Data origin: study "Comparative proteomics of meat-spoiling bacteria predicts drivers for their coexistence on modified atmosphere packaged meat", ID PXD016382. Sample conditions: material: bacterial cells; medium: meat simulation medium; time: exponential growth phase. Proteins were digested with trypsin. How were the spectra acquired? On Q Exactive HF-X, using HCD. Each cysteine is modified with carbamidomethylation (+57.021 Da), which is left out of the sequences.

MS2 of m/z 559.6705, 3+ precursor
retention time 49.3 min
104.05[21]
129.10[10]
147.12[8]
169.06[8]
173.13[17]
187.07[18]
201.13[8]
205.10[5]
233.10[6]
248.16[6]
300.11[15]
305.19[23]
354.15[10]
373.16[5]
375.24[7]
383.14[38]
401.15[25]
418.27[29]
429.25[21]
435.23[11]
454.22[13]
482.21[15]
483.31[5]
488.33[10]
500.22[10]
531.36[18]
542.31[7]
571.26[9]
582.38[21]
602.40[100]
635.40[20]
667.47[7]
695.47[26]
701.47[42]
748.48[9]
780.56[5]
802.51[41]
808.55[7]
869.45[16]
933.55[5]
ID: RGVAVVIIPDDIPANK
How sure: fairly high
Calculated monoisotopic mass: 1675.9621 Da
Error: +16.4 ppm
Bond coverage: 6 of 15
Neutral mass: 1675.990 Da
Peak identities: b7 695.47, b6 582.38, y4 429.25, y8 869.45, y8++ 435.23, y1-H2O 129.10, y1 147.12, a7 667.47, b8 808.55, b5 483.31, a8 780.56
Looks chimeric with: EGMTVAILGTK, 2+, precursor 560.32. Ions: b2 187.07, y2 248.16, y3 305.19, y4 418.27, y5 531.36, y6 602.40, y7 701.47, y8 802.51, y9 933.55